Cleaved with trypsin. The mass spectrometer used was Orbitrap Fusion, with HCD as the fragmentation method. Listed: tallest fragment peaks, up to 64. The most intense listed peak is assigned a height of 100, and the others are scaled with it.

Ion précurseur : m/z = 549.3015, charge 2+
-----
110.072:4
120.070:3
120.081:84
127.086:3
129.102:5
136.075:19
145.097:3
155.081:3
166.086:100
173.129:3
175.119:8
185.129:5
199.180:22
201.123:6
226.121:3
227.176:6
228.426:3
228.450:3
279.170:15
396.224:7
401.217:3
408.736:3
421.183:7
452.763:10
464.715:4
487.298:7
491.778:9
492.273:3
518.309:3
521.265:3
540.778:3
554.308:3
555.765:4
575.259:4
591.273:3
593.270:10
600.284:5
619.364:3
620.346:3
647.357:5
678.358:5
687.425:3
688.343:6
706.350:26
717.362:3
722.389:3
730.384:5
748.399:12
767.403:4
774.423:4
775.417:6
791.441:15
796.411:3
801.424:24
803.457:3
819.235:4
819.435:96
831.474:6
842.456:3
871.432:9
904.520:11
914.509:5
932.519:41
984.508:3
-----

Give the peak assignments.
166.086 [y(1)] | 279.170 [y(2)] | 717.362 [y(6)] | 871.432 [y(8)] | 984.508 [y(9)] | 227.176 [b(2)] | 518.309 [b(5)] | 647.357 [b(6)] | 748.399 [b(7)] | 819.435 [b(8)] | 932.519 [b(9)] | 730.384 [b(7)-H2O] | 801.424 [b(8)-H2O] | 401.217 [b(8)-H2O^2] | 914.509 [b(9)-H2O] | 199.180 [a(2)] | 791.441 [a(8)] | 904.520 [a(9)] | 127.086 [int GP-CO] | 155.081 [int GP] | 185.129 [int AL] | 421.183 [int GPHE] | 110.072 [H immonium] | 120.081 [F immonium]

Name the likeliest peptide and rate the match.
  LLGPHETALF, high, 99%

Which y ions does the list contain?
y1, y2, y6, y8 and y9.